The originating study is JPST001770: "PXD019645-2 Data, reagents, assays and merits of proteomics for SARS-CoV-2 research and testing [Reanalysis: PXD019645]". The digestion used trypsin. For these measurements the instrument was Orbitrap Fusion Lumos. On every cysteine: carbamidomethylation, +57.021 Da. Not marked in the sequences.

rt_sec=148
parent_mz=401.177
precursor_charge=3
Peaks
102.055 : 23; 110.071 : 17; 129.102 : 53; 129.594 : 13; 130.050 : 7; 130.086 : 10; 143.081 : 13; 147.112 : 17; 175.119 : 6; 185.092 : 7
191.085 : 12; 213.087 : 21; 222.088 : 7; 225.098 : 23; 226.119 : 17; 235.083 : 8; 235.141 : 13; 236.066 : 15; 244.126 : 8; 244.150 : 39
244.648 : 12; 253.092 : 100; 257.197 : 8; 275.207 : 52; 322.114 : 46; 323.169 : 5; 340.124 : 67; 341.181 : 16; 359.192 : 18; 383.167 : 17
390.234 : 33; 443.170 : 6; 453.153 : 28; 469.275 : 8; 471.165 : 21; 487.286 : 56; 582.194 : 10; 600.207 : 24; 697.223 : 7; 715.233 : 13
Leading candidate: DHSMEDPDKK
Conf.: 99%
Close rivals: none found
Formula: C48H76N14O20S | Monoisotopic mass: 1200.5081 Da | Bond coverage: 8 of 9 | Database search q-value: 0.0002
Ions assigned: b2 at 253.09; b3 at 340.12; y4 at 487.29; y1-H2O at 129.10; y2 at 275.21; b3-H2O at 322.11; y4^2+ at 244.15; y3 at 390.23; b4-H2O at 453.15; b5 at 600.21; a2 at 225.10; Imm-E at 102.06; int. DP at 213.09; b4 at 471.17; y1 at 147.11; Imm-H at 110.07; int. PDK at 341.18; y4-H2O^2+ at 235.14; y2-NH3^2+ at 129.59; b6 at 715.23; b5-H2O at 582.19; y1-NH3 at 130.09; b2-H2O at 235.08; y4-H2O at 469.28; y2-H2O at 257.20; b6-H2O at 697.22; int. DP-CO at 185.09; a4 at 443.17